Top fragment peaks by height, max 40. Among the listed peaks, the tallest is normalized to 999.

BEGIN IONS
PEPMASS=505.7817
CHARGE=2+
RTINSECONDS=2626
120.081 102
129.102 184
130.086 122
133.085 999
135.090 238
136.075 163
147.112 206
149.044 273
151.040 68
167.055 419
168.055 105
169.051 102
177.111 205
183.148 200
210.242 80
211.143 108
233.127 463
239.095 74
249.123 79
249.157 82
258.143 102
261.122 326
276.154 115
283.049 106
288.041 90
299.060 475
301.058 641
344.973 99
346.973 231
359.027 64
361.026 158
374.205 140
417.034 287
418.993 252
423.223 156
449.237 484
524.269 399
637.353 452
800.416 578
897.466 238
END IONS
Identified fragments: 147.112 [y1 +K]; 276.154 [y2 +E]; 423.223 [y3 +F]; 524.269 [y4 +T]; 637.353 [y5 +I]; 800.416 [y6 +Y]; 897.466 [y7 +P]; 449.237 [y7++]; 211.143 [b2 +LP]; 374.205 [b3 +Y]; 129.102 [y1-H2O]; 130.086 [y1-NH3]; 258.143 [y2-H2O]; 183.148 [a2]; 120.081 [immonium F]; 136.075 [immonium Y]
Potential peptides: {"LPYITFEK": "very strong"}
Modifications: none
Elemental formula: C50H75N9O13
Monoisotopic mass: 1009.5484 Da
Share of listed intensity explained: 39%
Measured neutral mass: 1009.549 Da
Order not fixed by the main ion series: none

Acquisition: Proteins were proteolysed with trypsin. Spectra were acquired on Q Exactive HF-X.